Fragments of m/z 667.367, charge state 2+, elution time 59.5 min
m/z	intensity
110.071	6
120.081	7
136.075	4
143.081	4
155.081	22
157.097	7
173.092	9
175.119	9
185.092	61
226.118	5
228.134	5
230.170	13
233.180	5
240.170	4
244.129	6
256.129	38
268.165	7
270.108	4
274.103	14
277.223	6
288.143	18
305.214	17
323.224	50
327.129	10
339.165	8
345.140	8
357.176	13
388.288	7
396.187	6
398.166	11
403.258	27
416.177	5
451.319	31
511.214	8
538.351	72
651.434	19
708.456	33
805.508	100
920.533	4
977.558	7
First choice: [+42.0106]-AAATGDPGLSK[+304.2071] - 99%
Molecular formula: C51[13C]7H97N13[15N]2O20
Calculated mass: 1332.7210 Da
Explained intensity: 79%
Protein: Ubiquitin-like modifier-activating enzyme ATG7 (ATG7, O95352)
Location: 2-12
Neutral mass: 1332.719 Da
Order not shown by the fragments: A1-A2
Marked peaks:
805.508 y5
538.351 y2
185.092 b2
256.129 b3
708.456 y4
451.319 y1
403.258 y5^2
155.081 int(PG)
651.434 y3
305.214 intact tag
274.103 int(TGD)
357.176 b4
327.129 int(GDPG)
173.092 int(AT)
345.140 int(ATGD)
339.165 b4-18
511.214 b6-18
157.097 a2
268.165 int(PGL)
977.558 y7
396.187 b5-18
244.129 int(AAT)
228.134 a3
226.118 int(AAT-18)
920.533 y6
143.081 int(AA)
270.108 int(GDP)

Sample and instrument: Sample source (organism): Homo sapiens. Enzyme: trypsin. Fragmentation was carried out by HCD, with Orbitrap Exploris 480 as the instrument.